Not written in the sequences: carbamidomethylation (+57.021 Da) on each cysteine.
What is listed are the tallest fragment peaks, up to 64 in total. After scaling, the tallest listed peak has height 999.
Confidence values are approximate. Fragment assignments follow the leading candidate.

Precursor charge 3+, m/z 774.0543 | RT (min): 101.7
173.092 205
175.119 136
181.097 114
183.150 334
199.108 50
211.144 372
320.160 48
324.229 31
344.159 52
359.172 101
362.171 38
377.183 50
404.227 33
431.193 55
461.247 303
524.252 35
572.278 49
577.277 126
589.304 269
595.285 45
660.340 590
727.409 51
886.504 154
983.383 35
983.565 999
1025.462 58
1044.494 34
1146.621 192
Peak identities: 175.119 (y1); 404.227 (y4); 461.247 (y5); 589.304 (y6); 660.340 (y7); 886.504 (y9); 983.565 (y10); 1146.621 (y11); 173.092 (b2); 320.160 (b3); 377.183 (b4); 524.252 (b5); 595.285 (b6); 572.278 (y6-NH3); 359.172 (b4-H2O); 577.277 (b6-H2O); 1025.462 (b10-H2O); 181.097 (int. PT-H2O); 183.150 (int. PL-CO); 199.108 (int. PT); 211.144 (int. PL); 324.229 (int. PLI); 344.159 (int. QGTG); 362.171 (int. PTY)
Interpretation: TAFGFAPTYSMYPLIAQGTGAR (0.99)
Precursor mass error: +2.3 ppm
Intensity explained: 96%
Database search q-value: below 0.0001

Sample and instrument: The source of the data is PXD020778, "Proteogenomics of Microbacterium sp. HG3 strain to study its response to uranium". The sample analysed here came from Microbacterium sp. Sample details: strain: HG3. Protein digestion was performed with trypsin. Data acquired on Q Exactive HF.